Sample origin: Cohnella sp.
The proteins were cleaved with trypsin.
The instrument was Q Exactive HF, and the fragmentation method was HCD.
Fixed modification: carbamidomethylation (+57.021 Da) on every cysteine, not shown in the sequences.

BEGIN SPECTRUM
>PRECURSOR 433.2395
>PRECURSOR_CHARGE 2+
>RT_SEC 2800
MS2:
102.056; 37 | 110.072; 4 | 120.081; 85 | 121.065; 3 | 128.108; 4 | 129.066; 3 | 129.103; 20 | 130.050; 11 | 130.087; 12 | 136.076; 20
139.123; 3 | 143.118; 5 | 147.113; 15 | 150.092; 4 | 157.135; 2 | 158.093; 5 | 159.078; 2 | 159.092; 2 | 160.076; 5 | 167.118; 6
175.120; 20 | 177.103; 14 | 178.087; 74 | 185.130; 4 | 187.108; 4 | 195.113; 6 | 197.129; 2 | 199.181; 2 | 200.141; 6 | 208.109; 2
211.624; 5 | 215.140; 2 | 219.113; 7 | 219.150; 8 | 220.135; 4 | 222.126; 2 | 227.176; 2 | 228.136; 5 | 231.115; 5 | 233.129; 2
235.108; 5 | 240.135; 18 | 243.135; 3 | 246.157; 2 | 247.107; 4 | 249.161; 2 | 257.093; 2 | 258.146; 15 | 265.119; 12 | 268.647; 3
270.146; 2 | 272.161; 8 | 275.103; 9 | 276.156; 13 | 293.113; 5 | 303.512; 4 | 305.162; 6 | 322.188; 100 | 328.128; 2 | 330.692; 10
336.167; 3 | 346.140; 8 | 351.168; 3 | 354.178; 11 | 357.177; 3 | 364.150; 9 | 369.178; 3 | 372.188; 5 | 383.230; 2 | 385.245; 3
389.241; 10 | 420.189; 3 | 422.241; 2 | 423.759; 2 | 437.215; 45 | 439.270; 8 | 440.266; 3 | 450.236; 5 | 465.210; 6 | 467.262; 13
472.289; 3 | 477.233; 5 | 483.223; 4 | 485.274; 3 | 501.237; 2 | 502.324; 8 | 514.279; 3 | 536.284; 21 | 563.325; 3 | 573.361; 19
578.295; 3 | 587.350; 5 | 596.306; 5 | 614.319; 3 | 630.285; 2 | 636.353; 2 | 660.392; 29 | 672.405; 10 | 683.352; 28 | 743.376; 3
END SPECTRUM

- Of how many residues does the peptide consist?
  Peptide length = 7 residues.

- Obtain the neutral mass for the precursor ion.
  Computed: 864.464 Da. Method: (m/z − 1.00728) × 2.

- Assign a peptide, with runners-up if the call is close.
  (ac)-YSALIEK [high]

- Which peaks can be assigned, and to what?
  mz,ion
102.06,immonium E
129.10,y1-H2O
130.09,y1-NH3
136.08,immonium Y
147.11,y1
178.09,a1
258.15,y2-H2O
265.12,a2
272.16,internal-SAL
275.10,b2-H2O
276.16,y2
293.11,b2
322.19,y6-NH3²⁺
346.14,b3-H2O
364.15,b3
385.25,internal-SALI
389.24,y3
477.23,b4
502.32,y4
573.36,y5
660.39,y6

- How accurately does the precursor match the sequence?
  The theoretical value, m/z 433.2369, yields a relative error of +6.0 ppm.

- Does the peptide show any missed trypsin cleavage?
  None present.